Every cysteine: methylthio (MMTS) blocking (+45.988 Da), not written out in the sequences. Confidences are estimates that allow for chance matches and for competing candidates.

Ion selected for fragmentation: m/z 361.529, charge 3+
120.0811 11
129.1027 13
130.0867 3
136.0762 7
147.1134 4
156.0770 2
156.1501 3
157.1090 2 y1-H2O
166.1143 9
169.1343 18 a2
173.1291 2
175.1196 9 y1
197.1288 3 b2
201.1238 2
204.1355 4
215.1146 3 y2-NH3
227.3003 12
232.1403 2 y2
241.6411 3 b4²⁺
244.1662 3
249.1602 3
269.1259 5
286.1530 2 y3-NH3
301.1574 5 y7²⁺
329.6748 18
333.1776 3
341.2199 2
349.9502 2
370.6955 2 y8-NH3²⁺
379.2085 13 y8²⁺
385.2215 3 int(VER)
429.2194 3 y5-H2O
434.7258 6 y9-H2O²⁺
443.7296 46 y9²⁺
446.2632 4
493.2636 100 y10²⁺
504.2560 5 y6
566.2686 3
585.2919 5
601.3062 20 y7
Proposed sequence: PVERPGSGAGR
Est. probability: 99%
Lower-ranked matches: none
Formula: C44H75N17O15
Matched intensity: 67%
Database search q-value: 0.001
Neutral mass: 1081.565 Da
Stretches of unproven order: G6-A9

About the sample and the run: Derived from Arabidopsis thaliana. Experimental condition: strain: Col-0; material: seedlings, 7-day-old; extract: streptavidin pull-down of biotinylated proteins, on-bead trypsin digest. The digesting enzyme was trypsin. Acquisition: HCD on Orbitrap Exploris 480.